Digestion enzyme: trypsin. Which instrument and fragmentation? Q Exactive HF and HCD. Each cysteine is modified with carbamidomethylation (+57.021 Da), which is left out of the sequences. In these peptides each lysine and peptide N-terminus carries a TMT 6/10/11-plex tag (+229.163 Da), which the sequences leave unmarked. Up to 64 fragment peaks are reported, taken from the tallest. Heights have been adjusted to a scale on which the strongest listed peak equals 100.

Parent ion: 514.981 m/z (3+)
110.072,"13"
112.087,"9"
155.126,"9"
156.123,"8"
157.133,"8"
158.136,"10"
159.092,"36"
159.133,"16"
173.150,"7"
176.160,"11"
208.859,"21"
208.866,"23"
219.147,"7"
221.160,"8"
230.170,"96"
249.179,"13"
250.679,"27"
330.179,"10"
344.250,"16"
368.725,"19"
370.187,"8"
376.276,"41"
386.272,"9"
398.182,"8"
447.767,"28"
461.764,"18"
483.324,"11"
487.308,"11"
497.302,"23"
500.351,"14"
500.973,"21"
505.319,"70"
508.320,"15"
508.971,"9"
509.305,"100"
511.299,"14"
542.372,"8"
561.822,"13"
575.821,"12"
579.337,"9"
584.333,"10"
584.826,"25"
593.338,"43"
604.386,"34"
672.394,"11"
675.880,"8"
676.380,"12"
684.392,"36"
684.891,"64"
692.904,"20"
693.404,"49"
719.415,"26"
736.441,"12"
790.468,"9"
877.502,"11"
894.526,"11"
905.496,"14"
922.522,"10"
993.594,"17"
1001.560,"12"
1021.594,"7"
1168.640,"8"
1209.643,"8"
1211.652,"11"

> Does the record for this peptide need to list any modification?
No reportable modification.

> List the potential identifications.
#1 RRPGGWVEK [99%]

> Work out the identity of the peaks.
{"prec-NH3 3+": 509.31, "whole tag": 230.17, "y2": 505.32, "y1": 376.28, "imm. W": 159.09, "y3": 604.39, "b5-NH3 2+": 368.73, "b6-NH3 2+": 461.76, "b7-NH3 2+": 511.30, "b8-NH3 2+": 575.82, "b5-NH3": 736.44, "y7": 1001.56, "y2-H2O": 487.31, "b6-NH3": 922.52, "b8 2+": 584.33, "y4": 790.47, "imm. R-NH3": 112.09, "y8 2+": 579.34, "b1": 386.27, "b2": 542.37, "int(PGGW)": 398.18, "b7-NH3": 1021.59}